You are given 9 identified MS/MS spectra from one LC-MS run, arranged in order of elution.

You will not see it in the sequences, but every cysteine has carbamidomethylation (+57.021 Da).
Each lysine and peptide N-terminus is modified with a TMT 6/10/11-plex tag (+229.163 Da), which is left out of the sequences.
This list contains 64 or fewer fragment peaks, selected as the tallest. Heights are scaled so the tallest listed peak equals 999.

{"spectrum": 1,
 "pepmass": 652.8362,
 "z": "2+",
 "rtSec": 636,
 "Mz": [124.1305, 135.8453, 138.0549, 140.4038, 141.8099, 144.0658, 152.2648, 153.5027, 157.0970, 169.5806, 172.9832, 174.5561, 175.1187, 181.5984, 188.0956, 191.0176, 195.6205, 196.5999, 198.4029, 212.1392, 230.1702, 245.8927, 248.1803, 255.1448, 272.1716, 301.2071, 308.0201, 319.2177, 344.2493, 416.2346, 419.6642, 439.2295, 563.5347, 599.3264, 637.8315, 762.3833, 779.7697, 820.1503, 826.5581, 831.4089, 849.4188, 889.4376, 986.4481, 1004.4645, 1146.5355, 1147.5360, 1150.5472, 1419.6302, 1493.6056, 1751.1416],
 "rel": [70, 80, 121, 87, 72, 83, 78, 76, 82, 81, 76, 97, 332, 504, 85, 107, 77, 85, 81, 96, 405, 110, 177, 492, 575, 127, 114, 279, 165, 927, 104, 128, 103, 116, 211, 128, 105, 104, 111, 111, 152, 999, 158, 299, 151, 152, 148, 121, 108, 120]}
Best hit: ADSASTSPSPR - 99%
Identified fragments: y1 (175.12), y2 (272.17), y9 (889.44), y10 (1004.46), b1 (301.21), b2 (416.23), b6 (762.38), b7 (849.42), y2-NH3 (255.14), y4-NH3 (439.23), y10-H2O (986.45), b7-H2O (831.41), intact tag (230.17)

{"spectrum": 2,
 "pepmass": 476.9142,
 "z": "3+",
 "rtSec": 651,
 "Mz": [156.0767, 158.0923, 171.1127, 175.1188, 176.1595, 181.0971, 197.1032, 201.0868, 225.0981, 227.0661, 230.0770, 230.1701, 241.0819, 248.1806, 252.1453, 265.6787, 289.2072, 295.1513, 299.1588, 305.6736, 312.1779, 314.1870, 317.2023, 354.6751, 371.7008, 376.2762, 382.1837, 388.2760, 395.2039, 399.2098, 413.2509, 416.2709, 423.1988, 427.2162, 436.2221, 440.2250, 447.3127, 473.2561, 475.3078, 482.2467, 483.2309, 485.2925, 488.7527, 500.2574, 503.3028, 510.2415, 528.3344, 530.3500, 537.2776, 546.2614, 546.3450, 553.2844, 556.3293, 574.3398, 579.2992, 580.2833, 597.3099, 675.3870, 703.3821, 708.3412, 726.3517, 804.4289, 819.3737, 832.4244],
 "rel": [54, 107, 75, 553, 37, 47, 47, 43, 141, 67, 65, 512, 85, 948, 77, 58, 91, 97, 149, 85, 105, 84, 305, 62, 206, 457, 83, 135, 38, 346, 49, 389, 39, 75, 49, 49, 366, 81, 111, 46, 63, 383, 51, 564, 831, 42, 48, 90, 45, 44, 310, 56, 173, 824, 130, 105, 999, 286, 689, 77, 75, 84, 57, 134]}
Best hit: SVSAEEPTSHR - 99%
Identified fragments: y1 (175.12), y2 (312.18), y3 (399.21), y4 (500.26), y5 (597.31), y5(2+) (299.16), y6 (726.35), b1 (317.20), b2 (416.27), b3 (503.30), b4 (574.34), b5 (703.38), b6 (832.42), y1-NH3 (158.09), y2-NH3 (295.15), y3-NH3 (382.18), y4-H2O (482.25), y4-NH3 (483.23), y5-H2O (579.30), y5-NH3 (580.28), y6-H2O (708.34), y6-H2O(2+) (354.68), b3-H2O (485.29), b4-H2O (556.33), a1 (289.21), a2 (388.28), a3 (475.31), a4 (546.35), a5 (675.39), a6 (804.43), internal-SH-CO (197.10), internal-AE (201.09), internal-SH (225.10), internal-PTSH (423.20), intact tag (230.17)

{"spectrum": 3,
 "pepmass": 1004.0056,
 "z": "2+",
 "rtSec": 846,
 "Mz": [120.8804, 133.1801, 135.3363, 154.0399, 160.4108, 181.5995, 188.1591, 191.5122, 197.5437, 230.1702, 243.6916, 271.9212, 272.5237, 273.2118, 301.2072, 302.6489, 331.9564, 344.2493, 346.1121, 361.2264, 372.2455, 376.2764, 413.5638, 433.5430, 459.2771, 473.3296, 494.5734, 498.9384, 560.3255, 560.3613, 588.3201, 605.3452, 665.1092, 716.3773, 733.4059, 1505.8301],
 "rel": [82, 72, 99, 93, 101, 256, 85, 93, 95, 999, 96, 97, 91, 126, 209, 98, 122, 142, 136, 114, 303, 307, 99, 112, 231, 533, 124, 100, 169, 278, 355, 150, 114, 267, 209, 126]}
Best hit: AASEQQADTSGGDSPK - 99%
Identified fragments: y1 (376.28), y2 (473.33), y3 (560.36), b1 (301.21), b2 (372.25), b3 (459.28), b4 (588.32), b5 (716.38), a1 (273.21), a2 (344.25), a4 (560.33), intact tag (230.17)

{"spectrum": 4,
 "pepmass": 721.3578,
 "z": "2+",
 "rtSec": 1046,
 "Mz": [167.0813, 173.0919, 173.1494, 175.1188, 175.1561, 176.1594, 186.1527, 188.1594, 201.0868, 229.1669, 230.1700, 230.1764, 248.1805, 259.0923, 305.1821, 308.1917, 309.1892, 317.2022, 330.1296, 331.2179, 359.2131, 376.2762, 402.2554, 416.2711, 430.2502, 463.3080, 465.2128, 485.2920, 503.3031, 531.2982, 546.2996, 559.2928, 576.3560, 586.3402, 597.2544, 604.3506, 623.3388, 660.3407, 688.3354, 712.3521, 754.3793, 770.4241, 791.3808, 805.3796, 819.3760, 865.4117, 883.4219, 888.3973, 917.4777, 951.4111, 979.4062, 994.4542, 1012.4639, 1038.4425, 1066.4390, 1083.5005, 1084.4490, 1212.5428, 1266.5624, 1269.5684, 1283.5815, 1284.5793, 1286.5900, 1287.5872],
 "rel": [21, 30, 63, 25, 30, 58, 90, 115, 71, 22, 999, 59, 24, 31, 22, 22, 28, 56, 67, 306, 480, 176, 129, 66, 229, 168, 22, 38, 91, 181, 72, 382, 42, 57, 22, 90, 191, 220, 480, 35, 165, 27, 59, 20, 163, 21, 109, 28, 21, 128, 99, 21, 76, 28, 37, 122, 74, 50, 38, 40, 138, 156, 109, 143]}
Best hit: EAEEMCSK - 99%
Identified fragments: y1 (376.28), y2 (463.31), y3 (623.34), y4 (754.38), y5 (883.42), y6 (1012.46), y7 (1083.50), b1 (359.21), b2 (430.25), b3 (559.29), b4 (688.34), b5 (819.38), b6 (979.41), b7 (1066.44), y5-H2O (865.41), y6-H2O (994.45), a1 (331.22), a2 (402.26), a3 (531.30), a4 (660.34), a5 (791.38), a6 (951.41), a7 (1038.44), precursor-H2O(2+) (712.35), internal-AE-CO (173.09), internal-AE (201.09), internal-EE (259.09), internal-AEE (330.13), intact tag (230.17)

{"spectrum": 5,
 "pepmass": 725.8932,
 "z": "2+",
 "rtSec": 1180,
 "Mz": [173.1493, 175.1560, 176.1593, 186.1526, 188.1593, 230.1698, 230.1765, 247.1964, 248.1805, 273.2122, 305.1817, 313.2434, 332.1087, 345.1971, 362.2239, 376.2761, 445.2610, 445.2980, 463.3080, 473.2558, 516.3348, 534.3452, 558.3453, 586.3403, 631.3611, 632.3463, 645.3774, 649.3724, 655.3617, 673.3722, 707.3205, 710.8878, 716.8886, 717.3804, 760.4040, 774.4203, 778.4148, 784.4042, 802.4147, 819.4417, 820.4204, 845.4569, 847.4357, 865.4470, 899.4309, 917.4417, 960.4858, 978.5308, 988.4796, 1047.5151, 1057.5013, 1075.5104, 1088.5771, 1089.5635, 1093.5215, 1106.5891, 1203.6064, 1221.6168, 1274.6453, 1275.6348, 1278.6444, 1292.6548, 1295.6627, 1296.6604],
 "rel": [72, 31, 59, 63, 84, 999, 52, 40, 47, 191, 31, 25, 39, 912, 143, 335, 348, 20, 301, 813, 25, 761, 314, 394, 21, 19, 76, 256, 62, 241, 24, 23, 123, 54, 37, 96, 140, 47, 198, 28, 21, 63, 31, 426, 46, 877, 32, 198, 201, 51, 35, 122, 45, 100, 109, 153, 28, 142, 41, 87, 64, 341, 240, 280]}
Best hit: DQLSEDASK - 99%
Identified fragments: y1 (376.28), y2 (463.31), y3 (534.35), y4 (649.37), y5 (778.41), y6 (865.45), y7 (978.53), y8 (1106.59), b1 (345.20), b2 (473.26), b3 (586.34), b4 (673.37), b5 (802.41), b6 (917.44), b7 (988.48), b8 (1075.51), y2-H2O (445.30), y3-H2O (516.33), y4-H2O (631.36), y4-NH3 (632.35), y5-H2O (760.40), y6-H2O (847.44), y8-H2O (1088.58), y8-NH3 (1089.56), b4-H2O (655.36), b5-H2O (784.40), b6-H2O (899.43), b8-H2O (1057.50), a2 (445.26), a3 (558.35), a4 (645.38), a5 (774.42), a7 (960.49), a8 (1047.52), precursor-H2O(2+) (716.89), precursor-NH3(2+) (717.38), internal-SED (332.11), intact tag (230.17)

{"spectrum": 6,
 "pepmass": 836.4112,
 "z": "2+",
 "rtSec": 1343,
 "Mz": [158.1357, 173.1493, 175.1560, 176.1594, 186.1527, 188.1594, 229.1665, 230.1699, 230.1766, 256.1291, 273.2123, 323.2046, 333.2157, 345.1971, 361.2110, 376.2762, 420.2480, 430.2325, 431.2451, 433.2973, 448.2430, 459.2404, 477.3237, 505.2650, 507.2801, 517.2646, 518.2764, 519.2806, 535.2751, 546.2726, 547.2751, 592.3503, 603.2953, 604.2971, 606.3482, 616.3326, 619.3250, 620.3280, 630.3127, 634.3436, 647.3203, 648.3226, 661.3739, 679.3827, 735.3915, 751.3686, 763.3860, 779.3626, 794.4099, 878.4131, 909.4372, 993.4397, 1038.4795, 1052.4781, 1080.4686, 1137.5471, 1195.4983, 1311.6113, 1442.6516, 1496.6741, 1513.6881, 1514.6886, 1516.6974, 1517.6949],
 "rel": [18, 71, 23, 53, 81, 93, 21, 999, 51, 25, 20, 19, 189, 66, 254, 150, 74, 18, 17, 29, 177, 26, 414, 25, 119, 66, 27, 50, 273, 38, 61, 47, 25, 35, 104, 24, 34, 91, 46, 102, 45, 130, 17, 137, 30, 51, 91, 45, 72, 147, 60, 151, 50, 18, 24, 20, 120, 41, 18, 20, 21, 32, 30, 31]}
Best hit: MSSVEDDSDTK - 99%
Identified fragments: y1 (376.28), y2 (477.32), y3 (592.35), y4 (679.38), y5 (794.41), y6 (909.44), y7 (1038.48), y8 (1137.55), y10 (1311.61), b1 (361.21), b2 (448.24), b3 (535.28), b4 (634.34), b5 (763.39), b6 (878.41), b7 (993.44), b8 (1080.47), b9 (1195.50), y4-H2O (661.37), b2-H2O (430.23), b3-H2O (517.26), b4-H2O (616.33), a1 (333.22), a2 (420.25), a3 (507.28), a4 (606.35), a5 (735.39), a8 (1052.48), intact tag (230.17)

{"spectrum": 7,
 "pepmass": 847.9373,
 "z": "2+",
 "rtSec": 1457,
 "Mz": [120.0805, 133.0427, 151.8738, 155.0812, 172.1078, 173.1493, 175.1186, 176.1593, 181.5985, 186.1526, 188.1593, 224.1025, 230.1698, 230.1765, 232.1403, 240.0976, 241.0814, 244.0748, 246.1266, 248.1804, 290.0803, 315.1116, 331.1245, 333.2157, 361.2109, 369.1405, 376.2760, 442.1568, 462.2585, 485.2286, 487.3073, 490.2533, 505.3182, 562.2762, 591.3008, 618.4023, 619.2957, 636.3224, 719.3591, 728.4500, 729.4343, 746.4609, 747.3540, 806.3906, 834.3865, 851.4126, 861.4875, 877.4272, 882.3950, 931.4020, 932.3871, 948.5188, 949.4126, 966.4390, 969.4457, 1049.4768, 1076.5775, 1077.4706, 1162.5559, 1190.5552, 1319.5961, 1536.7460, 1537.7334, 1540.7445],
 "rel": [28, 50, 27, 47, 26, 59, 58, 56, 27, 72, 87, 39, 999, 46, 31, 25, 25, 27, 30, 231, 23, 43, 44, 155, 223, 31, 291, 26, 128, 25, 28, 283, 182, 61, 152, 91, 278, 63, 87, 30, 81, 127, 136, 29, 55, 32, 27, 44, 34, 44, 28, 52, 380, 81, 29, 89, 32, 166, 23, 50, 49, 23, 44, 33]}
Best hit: MEEQSDQLEK - 99%
Identified fragments: y1 (376.28), y2 (505.32), y3 (618.40), y4 (746.46), y5 (861.49), y6 (948.52), y7 (1076.58), b1 (361.21), b2 (490.25), b3 (619.30), b4 (747.35), b5 (834.39), b6 (949.41), b7 (1077.47), b8 (1190.56), b9 (1319.60), y2-H2O (487.31), y4-H2O (728.45), y4-NH3 (729.43), b6-H2O (931.40), b6-NH3 (932.39), a1 (333.22), a2 (462.26), a3 (591.30), a4 (719.36), a5 (806.39), a7 (1049.48), a8 (1162.56), internal-QSD (331.12), intact tag (230.17)

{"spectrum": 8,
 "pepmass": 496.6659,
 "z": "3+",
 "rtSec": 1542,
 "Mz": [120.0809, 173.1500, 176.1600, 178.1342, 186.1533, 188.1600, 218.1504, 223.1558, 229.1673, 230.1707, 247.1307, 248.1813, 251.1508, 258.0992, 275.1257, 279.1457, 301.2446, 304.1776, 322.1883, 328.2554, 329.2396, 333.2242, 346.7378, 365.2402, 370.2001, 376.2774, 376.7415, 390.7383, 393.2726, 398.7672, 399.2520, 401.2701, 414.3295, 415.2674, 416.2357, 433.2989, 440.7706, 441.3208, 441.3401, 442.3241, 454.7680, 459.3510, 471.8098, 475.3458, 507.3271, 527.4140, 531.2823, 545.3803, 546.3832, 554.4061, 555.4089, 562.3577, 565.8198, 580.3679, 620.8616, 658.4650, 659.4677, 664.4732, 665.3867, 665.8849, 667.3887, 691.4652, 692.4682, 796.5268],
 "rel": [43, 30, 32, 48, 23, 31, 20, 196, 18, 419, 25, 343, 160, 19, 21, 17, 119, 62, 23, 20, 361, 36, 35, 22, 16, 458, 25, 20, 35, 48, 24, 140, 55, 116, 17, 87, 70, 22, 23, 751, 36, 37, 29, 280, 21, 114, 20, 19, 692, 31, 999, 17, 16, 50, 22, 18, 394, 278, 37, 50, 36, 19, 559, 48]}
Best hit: VLLHHLAVK - 99%
Identified fragments: y1 (376.28), y2 (475.35), y3 (546.38), y4 (659.47), y5 (796.53), y5(2+) (398.77), b1 (329.24), b2 (442.32), b3 (555.41), b4 (692.47), b4(2+) (346.74), b5(2+) (415.27), b6(2+) (471.81), b7(2+) (507.33), a1 (301.24), a2 (414.33), a3 (527.41), a4 (664.47), internal-LH-CO (223.16), internal-HH-CO (247.13), internal-LH (251.15), internal-HH (275.13), internal-HLA (322.19), intact tag (230.17)

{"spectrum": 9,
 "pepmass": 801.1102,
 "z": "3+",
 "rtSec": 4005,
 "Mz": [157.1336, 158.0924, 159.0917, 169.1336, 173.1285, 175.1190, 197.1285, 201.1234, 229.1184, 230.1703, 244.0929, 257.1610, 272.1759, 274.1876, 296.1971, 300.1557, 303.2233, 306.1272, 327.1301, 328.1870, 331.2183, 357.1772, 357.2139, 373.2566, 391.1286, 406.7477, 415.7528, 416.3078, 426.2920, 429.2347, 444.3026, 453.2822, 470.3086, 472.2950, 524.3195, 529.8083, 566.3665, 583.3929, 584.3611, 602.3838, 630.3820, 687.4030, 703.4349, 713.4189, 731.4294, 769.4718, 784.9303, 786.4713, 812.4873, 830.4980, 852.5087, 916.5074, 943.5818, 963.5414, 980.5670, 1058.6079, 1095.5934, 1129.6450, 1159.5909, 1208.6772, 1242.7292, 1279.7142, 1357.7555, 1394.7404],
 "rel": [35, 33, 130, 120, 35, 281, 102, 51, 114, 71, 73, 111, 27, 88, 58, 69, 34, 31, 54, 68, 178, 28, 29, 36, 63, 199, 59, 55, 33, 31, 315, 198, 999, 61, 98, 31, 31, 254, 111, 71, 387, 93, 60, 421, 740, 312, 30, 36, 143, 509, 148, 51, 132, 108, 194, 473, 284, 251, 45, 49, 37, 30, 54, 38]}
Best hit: TLWTVLDAIDQM[+15.9949]WLPVVR - 99%
Identified fragments: y1 (175.12), y2 (274.19), y3 (373.26), y4 (470.31), y5 (583.39), y6 (769.47), y7 (916.51), y9 (1159.59), b1 (331.22), b2 (444.30), b3 (630.38), b4 (731.43), b5 (830.50), b6 (943.58), b7 (1058.61), b8 (1129.65), b9 (1242.73), b10 (1357.76), y1-NH3 (158.09), y2-NH3 (257.16), y4-NH3 (453.28), y5-NH3 (566.37), y7-CH4SO (852.51), y8-CH4SO (980.57), y9-CH4SO (1095.59), y10-CH4SO (1208.68), y11-CH4SO (1279.71), y12-CH4SO (1394.74), b2-H2O (426.29), b4-H2O (713.42), b5-H2O (812.49), a1 (303.22), a2 (416.31), a3 (602.38), a4 (703.43), internal-PV-CO (169.13), internal-TV-CO (173.13), internal-PV (197.13), internal-TV (201.12), internal-LD (229.12), internal-DQ (244.09), internal-PVV (296.20), internal-LDA (300.16), internal-VLD (328.19), internal-IDQ (357.18), internal-DQM[+15.9949] (391.13), internal-TVLD (429.23), Imm-W (159.09), intact tag (230.17)

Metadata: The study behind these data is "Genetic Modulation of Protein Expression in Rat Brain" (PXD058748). Species sampled: Rattus norvegicus. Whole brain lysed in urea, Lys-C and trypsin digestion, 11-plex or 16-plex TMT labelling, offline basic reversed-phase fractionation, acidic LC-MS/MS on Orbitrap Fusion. The digestion used trypsin. Spectra were recorded on Orbitrap Fusion using HCD fragmentation.